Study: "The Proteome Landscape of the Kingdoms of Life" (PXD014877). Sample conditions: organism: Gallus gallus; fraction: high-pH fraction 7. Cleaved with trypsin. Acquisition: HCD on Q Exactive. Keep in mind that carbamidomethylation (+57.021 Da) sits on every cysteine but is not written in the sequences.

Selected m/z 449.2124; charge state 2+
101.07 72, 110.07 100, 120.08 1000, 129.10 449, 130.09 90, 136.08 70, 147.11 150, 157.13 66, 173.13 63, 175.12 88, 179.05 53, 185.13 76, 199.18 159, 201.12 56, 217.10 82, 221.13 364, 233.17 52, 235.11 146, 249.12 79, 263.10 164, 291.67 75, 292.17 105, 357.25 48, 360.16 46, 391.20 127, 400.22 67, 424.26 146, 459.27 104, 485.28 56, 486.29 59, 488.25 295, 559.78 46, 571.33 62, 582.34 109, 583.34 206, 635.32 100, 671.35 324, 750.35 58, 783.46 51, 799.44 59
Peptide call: FDFPPM(+15.99)K (confident, 99%)
Molecular formula: C43H60N8O11S
Mass error: +0.0 ppm
Bond coverage: 5 of 6
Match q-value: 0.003
Protein: Lactoylglutathione lyase (GLO1, A0A1L1RZK1)
Identified fragments:
120.08: imm F
129.10: y1-H2O
130.09: y1-NH3
147.11: y1
235.11: a2
263.10: b2
360.16: internal-DFP
391.20: y3
424.26: y4-CH4SO
488.25: y4
571.33: y5-CH4SO
635.32: y5
750.35: y6